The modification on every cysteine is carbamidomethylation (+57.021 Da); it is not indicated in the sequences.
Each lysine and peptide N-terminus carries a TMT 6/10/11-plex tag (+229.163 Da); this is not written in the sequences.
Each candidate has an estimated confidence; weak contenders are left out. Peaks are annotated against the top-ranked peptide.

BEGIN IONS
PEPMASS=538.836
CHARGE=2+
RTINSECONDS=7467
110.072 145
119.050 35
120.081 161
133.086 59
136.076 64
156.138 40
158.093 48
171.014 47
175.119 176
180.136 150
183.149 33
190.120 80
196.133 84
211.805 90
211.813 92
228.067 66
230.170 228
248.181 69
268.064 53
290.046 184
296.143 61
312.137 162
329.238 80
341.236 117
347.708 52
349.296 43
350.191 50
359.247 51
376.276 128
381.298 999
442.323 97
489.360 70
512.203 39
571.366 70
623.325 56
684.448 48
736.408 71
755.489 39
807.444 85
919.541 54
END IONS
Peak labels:
  120.081 imm F
  158.093 y1-17
  175.119 y1
  230.170 whole tag
  329.238 b1
  442.323 b2
  571.366 b3
  684.448 b4
  755.489 b5
What it could be:
#1 VIELAFR (0.99)
Mods: only the fixed ones
Theoretical neutral mass: 1075.6593 Da
Intensity explained: 22%
Cleavages seen: 6 of 6
From protein: Phycobiliprotein ApcE (apcE, P28035)
Position in protein: 348-354
Species: Synechococcus sp.
Precursor neutral mass: 1075.657 Da
Residues the ladder does not order: none

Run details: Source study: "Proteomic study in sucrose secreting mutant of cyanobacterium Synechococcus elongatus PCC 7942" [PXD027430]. Taxonomy: Synechococcus elongatus PCC 7942 = FACHB-805. The sample: strain: PCC 7942. Digested with trypsin. Data acquired on Q Exactive HF.